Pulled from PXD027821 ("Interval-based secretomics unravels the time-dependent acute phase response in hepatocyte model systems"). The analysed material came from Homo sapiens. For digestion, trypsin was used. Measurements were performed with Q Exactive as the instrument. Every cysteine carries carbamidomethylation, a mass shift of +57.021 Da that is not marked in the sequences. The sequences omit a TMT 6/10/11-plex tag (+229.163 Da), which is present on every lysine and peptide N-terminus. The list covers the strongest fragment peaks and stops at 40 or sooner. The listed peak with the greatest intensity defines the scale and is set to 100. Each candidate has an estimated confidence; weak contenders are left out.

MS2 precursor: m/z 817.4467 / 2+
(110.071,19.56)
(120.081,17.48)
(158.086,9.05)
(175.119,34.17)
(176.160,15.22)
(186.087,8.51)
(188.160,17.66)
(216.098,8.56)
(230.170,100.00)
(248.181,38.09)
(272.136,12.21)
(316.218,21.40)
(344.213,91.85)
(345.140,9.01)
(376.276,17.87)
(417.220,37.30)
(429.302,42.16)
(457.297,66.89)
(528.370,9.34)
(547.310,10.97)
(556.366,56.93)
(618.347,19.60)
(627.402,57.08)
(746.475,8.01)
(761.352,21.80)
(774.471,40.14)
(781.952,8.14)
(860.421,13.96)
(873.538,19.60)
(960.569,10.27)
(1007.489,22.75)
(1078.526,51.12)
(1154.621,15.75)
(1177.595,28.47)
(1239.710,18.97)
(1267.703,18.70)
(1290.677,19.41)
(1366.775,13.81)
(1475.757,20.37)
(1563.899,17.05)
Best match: NLVAFVSQEAGNR
Reliability: 99%
Chemical formula: C68[13C]4H117N20[15N]O22
Bond coverage: 9 of 12
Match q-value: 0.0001
From protein: Proteasome assembly chaperone 3 (PSMG3, Q9BT73)
Protein positions: 81-93
Taxon: Homo sapiens
Order taken from the database: Q8-E9, A10-N12
Assigned peaks: immonium F = 120.081; y1 = 175.119; internal SQ = 216.098; whole tag = 230.170; y2-NH3 = 272.136; a1 = 316.218; b1 = 344.213; internal SQE = 345.140; y4 = 417.220; a2 = 429.302; b2 = 457.297; a3 = 528.370; b3 = 556.366; b4 = 627.402; a5 = 746.475; y7 = 761.352; b5 = 774.471; y8 = 860.421; b6 = 873.538; b7 = 960.569; y9 = 1007.489; y10 = 1078.526; y11 = 1177.595; y12 = 1290.677